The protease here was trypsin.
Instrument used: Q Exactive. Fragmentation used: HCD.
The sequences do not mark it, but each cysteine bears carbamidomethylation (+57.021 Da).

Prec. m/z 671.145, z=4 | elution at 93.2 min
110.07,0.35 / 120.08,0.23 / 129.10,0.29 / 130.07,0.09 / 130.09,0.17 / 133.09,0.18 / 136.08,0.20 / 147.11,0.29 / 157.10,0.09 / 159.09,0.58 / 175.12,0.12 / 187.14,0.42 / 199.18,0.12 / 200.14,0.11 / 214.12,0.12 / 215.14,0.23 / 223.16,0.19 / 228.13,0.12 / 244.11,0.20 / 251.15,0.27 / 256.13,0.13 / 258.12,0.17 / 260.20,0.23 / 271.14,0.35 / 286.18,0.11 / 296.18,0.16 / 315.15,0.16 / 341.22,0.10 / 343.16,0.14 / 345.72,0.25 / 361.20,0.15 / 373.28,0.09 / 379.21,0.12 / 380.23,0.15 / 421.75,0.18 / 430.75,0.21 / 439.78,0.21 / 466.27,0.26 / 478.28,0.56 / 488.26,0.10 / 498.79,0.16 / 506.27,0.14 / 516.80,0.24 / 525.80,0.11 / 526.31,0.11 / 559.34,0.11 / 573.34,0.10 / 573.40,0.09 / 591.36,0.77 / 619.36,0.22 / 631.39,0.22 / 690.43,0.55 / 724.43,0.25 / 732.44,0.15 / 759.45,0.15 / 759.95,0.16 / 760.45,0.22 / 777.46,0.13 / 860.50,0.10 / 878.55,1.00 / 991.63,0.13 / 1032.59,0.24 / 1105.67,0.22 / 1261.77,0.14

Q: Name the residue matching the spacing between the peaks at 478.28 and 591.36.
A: The difference is 113.08, which corresponds to leucine or isoleucine (L/I), residue mass 113.08.

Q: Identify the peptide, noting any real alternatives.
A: HIQVLVSTATLAWGVNLPAHTVIIK
How sure: 99%

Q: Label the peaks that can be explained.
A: 147.11 = y1 +K, 260.20 = y2 +I, 373.28 = y3 +I, 187.14 = y3²⁺, 573.40 = y5 +TV, 878.55 = y8 +PAH, 439.78 = y8²⁺, 991.63 = y9 +L, 1105.67 = y10 +N, 1261.77 = y12 +GV, 631.39 = y12²⁺, 724.43 = y13²⁺ +W, 759.95 = y14²⁺ +A, 251.15 = b2 +HI, 379.21 = b3 +Q, 478.28 = b4 +V, 591.36 = b5 +L, 296.18 = b5²⁺, 690.43 = b6 +V, 345.72 = b6²⁺, 777.46 = b7 +S, 525.80 = b10²⁺ +TAT, 129.10 = y1-H2O, 130.09 = y1-NH3, 361.20 = b3-H2O, 759.45 = b7-H2O, 380.23 = b7-H2O²⁺, 860.50 = b8-H2O, 430.75 = b8-H2O²⁺, 466.27 = b9-H2O²⁺, 1032.59 = b10-H2O, 516.80 = b10-H2O²⁺, 223.16 = a2, 157.10 = internal GV, 200.14 = internal QV-CO, 214.12 = internal VN, 215.14 = internal TL, 228.13 = internal QV, 244.11 = internal WG, 258.12 = internal AW, 271.14 = internal GVN, 286.18 = internal ATL, 315.15 = internal AWG, 341.22 = internal IQV, 506.27 = internal PAHTV, 619.36 = internal PAHTVI, 110.07 = imm. H, 159.09 = imm. W, 526.31 = b10²⁺ 13C, 760.45 = y14²⁺ 13C